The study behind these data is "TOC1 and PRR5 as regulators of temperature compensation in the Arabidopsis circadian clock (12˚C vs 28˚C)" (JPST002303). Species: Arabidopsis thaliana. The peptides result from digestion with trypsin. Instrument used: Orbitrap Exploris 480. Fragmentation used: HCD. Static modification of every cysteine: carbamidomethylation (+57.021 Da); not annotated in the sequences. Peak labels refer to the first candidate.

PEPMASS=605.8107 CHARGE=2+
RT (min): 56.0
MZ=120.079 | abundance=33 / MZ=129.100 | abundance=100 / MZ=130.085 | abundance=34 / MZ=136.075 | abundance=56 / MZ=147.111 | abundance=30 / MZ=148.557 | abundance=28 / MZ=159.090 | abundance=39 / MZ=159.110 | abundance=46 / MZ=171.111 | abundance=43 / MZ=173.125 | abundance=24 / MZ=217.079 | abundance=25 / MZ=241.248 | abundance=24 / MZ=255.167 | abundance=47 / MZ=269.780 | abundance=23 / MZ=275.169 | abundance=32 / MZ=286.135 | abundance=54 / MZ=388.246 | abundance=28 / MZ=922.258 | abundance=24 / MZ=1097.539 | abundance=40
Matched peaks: y1-H2O = 129.100 | y1-NH3 = 130.085 | immonium Y = 136.075 | y1 = 147.111 | immonium W = 159.090 | b2 = 171.111 | y2 = 275.169 | b3 = 286.135 | y3 = 388.246
Putative IDs:
1. LGDYSTWLQK	0.99
Mods: none
Formula: C56H83N13O17
Calculated monoisotopic mass: 1209.6030 Da
Explained intensity: 57%
Bonds covered: 5 of 9
Neutral mass: 1209.607 Da
Order not shown by the fragments: L1-G2, Y4-W7